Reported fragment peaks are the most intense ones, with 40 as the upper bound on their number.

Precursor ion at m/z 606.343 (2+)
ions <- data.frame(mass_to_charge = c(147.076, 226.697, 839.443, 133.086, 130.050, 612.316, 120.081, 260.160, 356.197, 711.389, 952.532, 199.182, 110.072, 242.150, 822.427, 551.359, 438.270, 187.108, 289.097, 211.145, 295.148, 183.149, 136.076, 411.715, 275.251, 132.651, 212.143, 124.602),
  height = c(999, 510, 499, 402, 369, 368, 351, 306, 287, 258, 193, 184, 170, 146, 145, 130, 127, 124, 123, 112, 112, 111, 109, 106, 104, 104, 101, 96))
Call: QC(cam)LPLVQLIQ
Estimated confidence: 99%
Also possible: -
Theoretical neutral mass: 1210.6744 Da
Backbone bonds with an ion: 6 of 9
Specificity: one end was not made by the enzyme
Fragment ions: y1 = 147.08, b7 = 839.44, y1-NH3 = 130.05, b5 = 612.32, y2 = 260.16, b6 = 711.39, b8 = 952.53, y2-H2O = 242.15, b7-NH3 = 822.43, int PLVQL = 551.36, int PLVQ = 438.27, b2 = 289.10, int LP = 211.15, int LP-CO = 183.15

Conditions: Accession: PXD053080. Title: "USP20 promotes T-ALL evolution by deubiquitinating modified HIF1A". The sample was prepared from Homo sapiens. Experimental condition: material: cell lysate immunoprecipitate; genotype: USP20-Flag overexpression; treatment: anti-Flag (USP20-Flag) pull-down. Protease used: trypsin. Measurements were performed with Orbitrap Exploris 480 as the instrument. Note that fragments of known charge are reported as if singly charged.